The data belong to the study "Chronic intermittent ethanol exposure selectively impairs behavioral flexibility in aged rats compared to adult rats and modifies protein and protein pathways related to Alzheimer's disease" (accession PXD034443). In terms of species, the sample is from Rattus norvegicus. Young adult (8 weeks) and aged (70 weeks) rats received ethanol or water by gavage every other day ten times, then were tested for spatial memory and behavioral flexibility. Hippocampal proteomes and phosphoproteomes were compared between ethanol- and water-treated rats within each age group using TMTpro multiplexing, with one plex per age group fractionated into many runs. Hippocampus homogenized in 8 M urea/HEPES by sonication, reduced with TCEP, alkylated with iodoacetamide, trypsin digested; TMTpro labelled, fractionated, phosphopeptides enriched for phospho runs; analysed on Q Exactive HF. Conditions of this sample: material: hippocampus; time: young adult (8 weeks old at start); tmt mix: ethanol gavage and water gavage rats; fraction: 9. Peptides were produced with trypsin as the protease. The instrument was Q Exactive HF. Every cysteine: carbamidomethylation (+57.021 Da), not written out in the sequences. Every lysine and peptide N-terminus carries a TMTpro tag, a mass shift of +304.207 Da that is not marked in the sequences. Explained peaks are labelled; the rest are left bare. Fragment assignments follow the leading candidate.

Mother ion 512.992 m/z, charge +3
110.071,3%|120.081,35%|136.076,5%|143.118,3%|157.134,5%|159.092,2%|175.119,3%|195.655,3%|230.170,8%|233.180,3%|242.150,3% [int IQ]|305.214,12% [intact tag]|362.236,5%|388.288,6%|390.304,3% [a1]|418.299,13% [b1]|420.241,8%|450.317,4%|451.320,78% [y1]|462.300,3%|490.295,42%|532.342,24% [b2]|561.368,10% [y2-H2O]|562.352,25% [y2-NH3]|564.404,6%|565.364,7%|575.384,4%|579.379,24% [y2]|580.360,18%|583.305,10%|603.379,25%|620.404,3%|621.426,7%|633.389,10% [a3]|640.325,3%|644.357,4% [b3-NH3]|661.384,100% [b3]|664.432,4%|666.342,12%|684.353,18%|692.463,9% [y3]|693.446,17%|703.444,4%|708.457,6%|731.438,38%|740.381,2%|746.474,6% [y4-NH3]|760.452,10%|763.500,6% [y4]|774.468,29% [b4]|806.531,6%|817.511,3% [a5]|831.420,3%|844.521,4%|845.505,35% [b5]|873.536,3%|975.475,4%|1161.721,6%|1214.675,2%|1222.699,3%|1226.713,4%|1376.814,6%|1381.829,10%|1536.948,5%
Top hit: INELAIQK [99%]
Chemical formula: C57[13C]14H123N13[15N]4O19
Monoisotopic mass: 1535.9532 Da
Cleavages seen: 7 of 7
Organism: Rattus norvegicus
Precursor neutral mass: 1535.954 Da